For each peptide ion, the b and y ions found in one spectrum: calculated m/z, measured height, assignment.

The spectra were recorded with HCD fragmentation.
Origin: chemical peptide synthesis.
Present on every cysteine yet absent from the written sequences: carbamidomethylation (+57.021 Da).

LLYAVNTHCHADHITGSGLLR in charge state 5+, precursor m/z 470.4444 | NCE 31
144.6051	1	y2²⁺
175.1190	51	y1
201.1472	3	y3²⁺
227.1754	62	b2
229.6579	2	y4²⁺
273.1739	7	y5²⁺
288.2030	75	y2
352.2085	7	y7²⁺
390.2387	17	b3
401.2871	22	y3
458.3085	40	y4
461.2758	22	b4
477.2800	14	y9²⁺
525.2599	17	y14³⁺
534.7935	5	y10²⁺
558.9425	7	y15³⁺
570.3120	8	y11²⁺
582.9509	6	b15³⁺
596.9568	42	y16³⁺
602.3621	73	y6
629.9796	64	y17³⁺
638.8415	9	y12²⁺
653.6586	64	y18³⁺
698.3273	1	b12²⁺
703.4097	100	y7
708.0131	8	y19³⁺
718.8568	19	y13²⁺
766.8568	1	b13²⁺
787.3862	8	y14²⁺
816.4938	12	y8
837.9101	5	y15²⁺
873.9227	1	b15²⁺
894.9316	13	y16²⁺
902.4334	2	b16²⁺
944.4658	2	y17²⁺
953.5527	2	y9
1072.5244	1	b9
1139.6167	2	y11
1395.6473	1	b12

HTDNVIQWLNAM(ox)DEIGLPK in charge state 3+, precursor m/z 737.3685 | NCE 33
147.1128	11	y1
234.5955	1	b4²⁺
239.1139	9	b2
244.1656	75	y2
284.1297	3	b5²⁺
340.6718	12	b6²⁺
354.1408	3	b3
357.2496	6	y3
404.7010	5	b7²⁺
414.2711	21	y4
459.7337	1	y8²⁺
468.1837	17	b4
495.2522	1	y9²⁺
497.7407	8	b8²⁺
527.3552	10	y5
552.2737	1	y10²⁺
567.2521	85	b5
611.3042	2	b10²⁺
646.8228	5	b11²⁺
656.3978	7	y6
680.3362	50	b6
771.4247	14	y7
808.3948	100	b7
842.3752	2	b14²⁺
918.4601	12	y8
989.4972	15	y9
994.4741	34	b8
1103.5402	38	y10
1107.5582	9	b9
1216.6241	10	y11
1221.6011	4	b10
1292.6382	2	b11
1402.7035	5	y12
1530.7621	1	y13

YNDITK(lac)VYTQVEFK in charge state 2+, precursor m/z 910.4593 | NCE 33
147.1128	24	y1
278.1135	29	b2
294.1812	23	y2
393.1405	100	b3
423.2238	10	y3
522.2922	36	y4
650.3508	9	y5
751.3985	30	y6
914.4618	61	y7
1013.5302	45	y8
1213.6464	33	y9
1314.6940	53	y10
1542.8051	12	y12

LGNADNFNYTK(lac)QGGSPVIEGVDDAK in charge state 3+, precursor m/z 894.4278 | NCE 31
147.1128	56	y1
218.1499	70	y2
285.1557	79	b3
333.1768	36	y3
448.2038	51	y4
471.2198	37	b5
521.7744	37	y10²⁺
547.2722	10	y5
565.2904	23	y11²⁺
604.2937	88	y6
733.3363	76	y7
836.9230	3	y16²⁺
846.4203	100	y8
918.4547	15	y17²⁺
945.4888	13	y9
1009.4374	28	b9
1042.5415	94	y10
1049.0104	3	y19²⁺
1106.0319	4	y20²⁺
1110.4851	17	b10
1129.5735	9	y11
1163.5453	1	y21²⁺
1243.6165	55	y13
1284.5961	4	y24²⁺
1310.6012	2	b11
1371.6750	15	y14
1571.7911	10	y15
1639.7347	4	b15

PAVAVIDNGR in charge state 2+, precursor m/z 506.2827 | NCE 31
169.0972	100	b2
175.1190	6	y1
232.1404	3	y2
268.1656	40	b3
287.6508	1	y5²⁺
337.1850	1	y6²⁺
339.2027	29	b4
346.1833	29	y3
372.7036	1	y7²⁺
422.2378	1	y8²⁺
438.2711	7	b5
461.2103	15	y4
551.3552	1	b6
574.2944	38	y5
666.3821	1	b7
673.3628	34	y6
744.3999	65	y7
837.4465	1	b9
843.4683	48	y8
914.5054	24	y9

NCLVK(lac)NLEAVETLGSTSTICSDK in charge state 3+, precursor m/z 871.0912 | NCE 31
147.1128	63	y1
262.1397	100	y2
388.1649	3	b3
671.8372	3	b11²⁺
723.3342	5	y6
778.9031	2	b13²⁺
784.8773	3	y15²⁺
801.3923	1	b6
810.3662	1	y7
849.3986	8	y16²⁺
1055.4674	23	y10
1114.5562	21	b9

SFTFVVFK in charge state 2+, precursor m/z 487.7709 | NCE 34
147.1128	51	y1
235.1077	39	b2
294.1812	100	y2
393.2496	58	y3
492.3181	34	y4
639.3865	32	y5
740.4341	76	y6

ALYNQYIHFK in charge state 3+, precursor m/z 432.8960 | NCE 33
147.1128	90	y1
185.1284	40	b2
294.1812	62	y2
431.2401	100	y3
462.2347	7	b4
544.3242	50	y4
707.3875	46	y5
835.4461	16	y6
949.4890	26	y7

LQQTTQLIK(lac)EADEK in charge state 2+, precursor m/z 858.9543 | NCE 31
147.1128	44	y1
242.1499	89	b2
276.1554	28	y2
370.2085	24	b3
391.1823	15	y3
462.2195	30	y4
471.2562	30	b4
572.3038	22	b5
591.2620	44	y5
700.3624	9	b6
721.3803	3	b12²⁺
738.3831	11	y12²⁺
791.3781	100	y6
813.4465	19	b7
904.4622	77	y7
1017.5463	26	y8
1145.6049	15	y9
1246.6525	19	y10
1347.7002	50	y11
1475.7588	31	y12
1570.7959	4	b13